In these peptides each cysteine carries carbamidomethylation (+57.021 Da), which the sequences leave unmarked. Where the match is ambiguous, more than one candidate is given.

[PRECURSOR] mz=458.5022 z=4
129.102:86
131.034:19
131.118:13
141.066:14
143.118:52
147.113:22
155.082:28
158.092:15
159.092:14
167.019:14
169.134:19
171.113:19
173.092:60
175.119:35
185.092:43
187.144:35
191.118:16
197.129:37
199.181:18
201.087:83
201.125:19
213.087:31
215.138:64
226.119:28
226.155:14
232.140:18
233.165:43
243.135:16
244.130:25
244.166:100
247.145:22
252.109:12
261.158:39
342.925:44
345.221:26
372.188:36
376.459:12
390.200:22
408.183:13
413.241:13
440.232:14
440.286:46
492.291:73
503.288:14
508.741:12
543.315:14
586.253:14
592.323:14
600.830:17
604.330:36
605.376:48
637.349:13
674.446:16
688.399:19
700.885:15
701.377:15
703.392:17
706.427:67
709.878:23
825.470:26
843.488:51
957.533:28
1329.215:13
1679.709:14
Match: VAELFADKNHTLFLGR
Match confidence: 99%
Alternative assignments: none
Modifications: none; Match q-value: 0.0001; Precursor neutral mass: 1829.980 Da; Order taken from the database: V1-A2, E3-L4, F5-A6
Assigned peaks:
129.102:86 unknown
131.034:19 unknown
131.118:13 unknown
141.066:14 unknown
143.118:52 a2
147.113:22 unknown
155.082:28 unknown
158.092:15 y1-17
159.092:14 unknown
167.019:14 unknown
169.134:19 unknown
171.113:19 b2
173.092:60 unknown
175.119:35 y1
185.092:43 unknown
187.144:35 unknown
191.118:16 unknown
197.129:37 unknown
199.181:18 unknown
201.087:83 unknown
201.125:19 unknown
213.087:31 unknown
215.138:64 unknown
226.119:28 unknown
226.155:14 unknown
232.140:18 y2
233.165:43 unknown
243.135:16 unknown
244.130:25 unknown
244.166:100 unknown
247.145:22 unknown
252.109:12 unknown
261.158:39 unknown
342.925:44 unknown
345.221:26 y3
372.188:36 unknown
376.459:12 unknown
390.200:22 int(ELF)
408.183:13 unknown
413.241:13 b4
440.232:14 unknown
440.286:46 unknown
492.291:73 y4
503.288:14 unknown
508.741:12 unknown
543.315:14 y9^2
586.253:14 unknown
592.323:14 y10-17^2
600.830:17 y10^2
604.330:36 unknown
605.376:48 y5
637.349:13 unknown
674.446:16 unknown
688.399:19 unknown
700.885:15 y12-18^2
701.377:15 y12-17^2
703.392:17 unknown
706.427:67 y6
709.878:23 y12^2
825.470:26 y7-18
843.488:51 y7
957.533:28 y8
1329.215:13 unknown
1679.709:14 unknown

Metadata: Digestion was done with trypsin. Data were collected with HCD fragmentation on Q Exactive.